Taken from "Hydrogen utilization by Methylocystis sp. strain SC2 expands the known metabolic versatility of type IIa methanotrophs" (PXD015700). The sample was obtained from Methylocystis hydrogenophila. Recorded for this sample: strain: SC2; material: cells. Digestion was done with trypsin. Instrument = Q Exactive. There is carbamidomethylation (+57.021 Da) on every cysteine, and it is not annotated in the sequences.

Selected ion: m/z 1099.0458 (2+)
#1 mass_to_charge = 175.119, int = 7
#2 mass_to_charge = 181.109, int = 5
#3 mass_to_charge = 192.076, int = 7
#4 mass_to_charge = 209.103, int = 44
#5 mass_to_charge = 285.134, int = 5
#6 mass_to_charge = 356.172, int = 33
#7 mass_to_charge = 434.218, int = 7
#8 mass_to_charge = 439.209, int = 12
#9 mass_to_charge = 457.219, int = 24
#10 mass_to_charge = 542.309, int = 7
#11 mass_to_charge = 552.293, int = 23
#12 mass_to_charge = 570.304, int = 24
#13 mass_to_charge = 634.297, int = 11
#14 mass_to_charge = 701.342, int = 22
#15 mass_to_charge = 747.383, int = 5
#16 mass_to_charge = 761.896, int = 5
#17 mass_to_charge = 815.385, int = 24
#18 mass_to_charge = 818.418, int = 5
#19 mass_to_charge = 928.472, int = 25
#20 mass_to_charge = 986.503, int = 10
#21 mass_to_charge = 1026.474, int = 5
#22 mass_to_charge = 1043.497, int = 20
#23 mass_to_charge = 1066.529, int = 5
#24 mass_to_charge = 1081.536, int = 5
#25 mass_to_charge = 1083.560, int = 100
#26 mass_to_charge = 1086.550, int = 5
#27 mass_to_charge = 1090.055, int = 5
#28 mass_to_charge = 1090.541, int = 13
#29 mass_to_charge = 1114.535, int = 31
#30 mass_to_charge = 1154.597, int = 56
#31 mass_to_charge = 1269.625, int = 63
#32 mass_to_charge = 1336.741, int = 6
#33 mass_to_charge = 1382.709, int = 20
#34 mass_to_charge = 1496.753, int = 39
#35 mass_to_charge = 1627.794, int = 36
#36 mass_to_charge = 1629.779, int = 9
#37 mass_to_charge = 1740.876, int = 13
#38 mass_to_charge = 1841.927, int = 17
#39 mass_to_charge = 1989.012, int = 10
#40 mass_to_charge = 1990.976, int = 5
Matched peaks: y1 +R 175.119; y3 +MQ 434.218; y5 +AE 634.297; y6 +L 747.383; y7 +A 818.418; y9 +PA 986.503; y10 +P 1083.560; y11 +A 1154.597; y12 +D 1269.625; y13 +I 1382.709; y14 +N 1496.753; y15 +M 1627.794; y16 +L 1740.876; y17 +T 1841.927; b2 +AH 209.103; b3 +F 356.172; b4 +T 457.219; b5 +L 570.304; b6 +M 701.342; b7 +N 815.385; b8 +I 928.472; b9 +D 1043.497; b10 +A 1114.535; y10-NH3 1066.529; b4-H2O 439.209; b5-H2O 552.293; b9-NH3 1026.474; a2 181.109; a5 542.309; precursor-NH3++ 1090.541; internal HF 285.134
Hits:
1) AHFTLMNIDAPPAALAEMQR, probability 0.99
Formula: C96H153N27O28S2
Matched intensity: 93%
Cleavages seen: 15 of 19
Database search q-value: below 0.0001
Source protein: Small ribosomal subunit protein bS6 (rpsF, A0A3G8M8W6)
Precursor neutral mass: 2196.077 Da